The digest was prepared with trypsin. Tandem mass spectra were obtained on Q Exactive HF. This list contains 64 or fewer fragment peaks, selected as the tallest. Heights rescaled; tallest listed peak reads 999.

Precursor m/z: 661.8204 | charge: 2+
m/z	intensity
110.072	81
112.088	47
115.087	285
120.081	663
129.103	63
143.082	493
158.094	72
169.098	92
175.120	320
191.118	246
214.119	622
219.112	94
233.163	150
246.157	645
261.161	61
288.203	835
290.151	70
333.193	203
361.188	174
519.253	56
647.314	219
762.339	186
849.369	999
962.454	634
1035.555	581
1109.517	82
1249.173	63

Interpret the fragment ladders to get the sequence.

Precursor m/z 661.8204 at 2+ works out to 1321.626 Da neutral mass.

y series read C-terminus first; origin at water plus a proton (19.018):
y1 175.120: +156.102 = R
y2 246.157: +71.037 = A
y ion 519.253: +273.096 = a gap (could be C(+57.02) + L/I, or S + W, in either order)
y ion 647.314: +128.061 = Q
y ion 762.339: +115.025 = D
y ion 849.369: +87.030 = S
y ion 1109.517: +260.148 = a gap (could be F + L/I, in either order)
From the end of the y ladder to the whole peptide (MH+): 213.12 = a gap (could be G + R, or N + V, in either order)

b ions in order from the N-terminus, measured from a proton (1.007):
b2 143.082: +142.075 = a gap consistent with A + A
b3 214.119: +71.037 = A
b4 361.188: +147.069 = F
b ion 962.454: +601.266 = residues left unassigned
MH+ - H2O - last b ion: 342.17 = a gap (could be R + W, in either order)

Given the precursor mass, the b ion at 361.188 and the y ion at 849.369 break bonds that are 113.08 apart: L/I
Given the precursor mass, the b ion at 962.454 and the y ion at 519.253 break bonds that are 158.07 apart: a gap (could be A + S, or G + T, in either order)
Given the precursor mass, the b ion at 962.454 and the y ion at 246.157 break bonds that are 115.03 apart: D

Partial sequence: {142.075}AFLSDQ{158.07}DAR. I and L are not distinguished.

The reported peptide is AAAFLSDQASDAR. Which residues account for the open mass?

142.075 = AA (calculated 142.074)
158.07 = AS (calculated 158.069)
Peptide mass: 1321.626 Da (calculated).

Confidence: 0.99
Matched peaks: Imm-R-NH3 = 112.088, a2 = 115.087, Imm-F = 120.081, b2 = 143.082, y1-NH3 = 158.094, y1 = 175.120, internal AF-CO = 191.118, b3 = 214.119, internal AF = 219.112, internal FL-CO = 233.163, y2 = 246.157, internal FL = 261.161, internal AAF = 290.151, a4 = 333.193, b4 = 361.188, y5 = 519.253, y6 = 647.314, y7 = 762.339, y8 = 849.369, b10 = 962.454, y10 = 1109.517